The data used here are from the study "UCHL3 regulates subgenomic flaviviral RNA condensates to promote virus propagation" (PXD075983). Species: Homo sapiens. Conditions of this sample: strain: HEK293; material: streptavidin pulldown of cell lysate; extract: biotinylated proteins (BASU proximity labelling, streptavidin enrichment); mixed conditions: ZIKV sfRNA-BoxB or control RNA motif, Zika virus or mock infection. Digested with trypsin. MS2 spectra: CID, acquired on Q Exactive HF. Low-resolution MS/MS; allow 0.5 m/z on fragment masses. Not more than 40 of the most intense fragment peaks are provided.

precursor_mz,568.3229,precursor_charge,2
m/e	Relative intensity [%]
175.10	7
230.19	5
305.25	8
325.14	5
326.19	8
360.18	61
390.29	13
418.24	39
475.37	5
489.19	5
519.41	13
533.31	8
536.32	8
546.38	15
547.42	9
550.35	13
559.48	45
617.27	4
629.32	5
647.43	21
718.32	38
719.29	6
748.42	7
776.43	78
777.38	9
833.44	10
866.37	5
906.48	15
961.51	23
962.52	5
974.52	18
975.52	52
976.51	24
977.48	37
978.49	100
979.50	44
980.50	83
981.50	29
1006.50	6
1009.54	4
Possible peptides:
* [+304.2071]-ITQEGQR - secure, 99%
Monoisotopic mass: 1134.6318 Da
Error: -0.5 ppm
Backbone bonds with an ion: 6 of 6
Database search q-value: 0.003
Protein match: Transforming acidic coiled-coil-containing protein 3 (TACC3, Q9Y6A5)
Measured neutral mass: 1134.631 Da
Residues whose order the peaks leave open: none
Peak identities: 175.10 = y1 | 360.18 = y3 | 489.19 = y4 | 617.27 = y5 | 718.32 = y6 | 418.24 = b1 | 519.41 = b2 | 647.43 = b3 | 776.43 = b4 | 833.44 = b5 | 961.51 = b6 | 629.32 = b3-H2O | 390.29 = a1 | 748.42 = a4 | 559.48 = precursor-H2O 2+ | 719.29 = y6 isotope | 777.38 = b4 isotope | 962.52 = b6 isotope